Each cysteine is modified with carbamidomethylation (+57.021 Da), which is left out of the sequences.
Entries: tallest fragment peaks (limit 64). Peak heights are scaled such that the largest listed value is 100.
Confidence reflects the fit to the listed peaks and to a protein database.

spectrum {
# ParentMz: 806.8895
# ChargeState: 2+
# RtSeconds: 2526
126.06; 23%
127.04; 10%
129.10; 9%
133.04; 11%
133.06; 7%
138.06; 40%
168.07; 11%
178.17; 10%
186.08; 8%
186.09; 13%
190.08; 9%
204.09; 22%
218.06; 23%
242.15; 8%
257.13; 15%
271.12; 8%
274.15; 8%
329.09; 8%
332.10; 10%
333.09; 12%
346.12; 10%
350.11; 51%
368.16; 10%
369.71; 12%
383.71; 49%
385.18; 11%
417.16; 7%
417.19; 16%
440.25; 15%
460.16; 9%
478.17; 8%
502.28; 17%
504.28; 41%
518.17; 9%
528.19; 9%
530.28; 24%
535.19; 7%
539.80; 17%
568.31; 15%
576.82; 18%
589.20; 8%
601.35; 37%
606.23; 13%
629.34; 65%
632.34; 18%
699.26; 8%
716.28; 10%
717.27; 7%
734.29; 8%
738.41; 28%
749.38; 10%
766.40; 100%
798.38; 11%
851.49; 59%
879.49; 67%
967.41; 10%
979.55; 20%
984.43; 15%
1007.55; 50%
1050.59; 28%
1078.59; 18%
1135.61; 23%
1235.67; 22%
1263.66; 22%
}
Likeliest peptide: MREIVHIQAGQCGN
Estimated confidence: 50%
Other contenders: MREIVHLQAGQCGN (prob. 50%)
Measured neutral mass: 1611.764 Da
Ion assignments under the best match:
- b6+, 766.40
- b7+, 879.49
- b5+, 629.34
- a7+, 851.49
- y3+, 350.11
- b8+, 1007.55
- b8++, 504.28
- a5+, 601.35
- a9+, 1050.59
- a6+, 738.41
- b4+, 530.28
- b10+, 1135.61
- int(CG), 218.06
- a11+, 1235.67
- b11+, 1263.66
- a8+, 979.55
- b9+, 1078.59
- b11++, 632.34
- b9++, 539.80
- a4+, 502.28
- b3+, 417.19
- b10++, 568.31
- y9+, 984.43
- b7++, 440.25
- int(QAG), 257.13
- y6+, 606.23
- int(GQ), 186.09
- y3-NH3+, 333.09
- int(QAGQ), 385.18
- immonium C(cam), 133.04
- precursor-NH3++, 798.38
- b6-NH3+, 749.38
- y3-H2O+, 332.10
- y9-NH3+, 967.41
- int(GQC), 346.12
- y5-NH3+, 518.17
- y4-H2O+, 460.16
- y2+, 190.08
- b2-NH3+, 271.12
- int(IQ), 242.15
- y4+, 478.17
- y6-NH3+, 589.20
- y7+, 734.29
- y7-NH3+, 717.27
- int(AGQC), 417.16
- y1+, 133.06
- y5+, 535.19

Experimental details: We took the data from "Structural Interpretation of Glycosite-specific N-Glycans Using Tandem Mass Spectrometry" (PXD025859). Experimental condition: organism: Mus musculus; material: brain; treatment: hexosaminidase. Enzyme used for proteolysis: trypsin. Note that the data were acquired on Orbitrap Fusion Lumos with HCD fragmentation.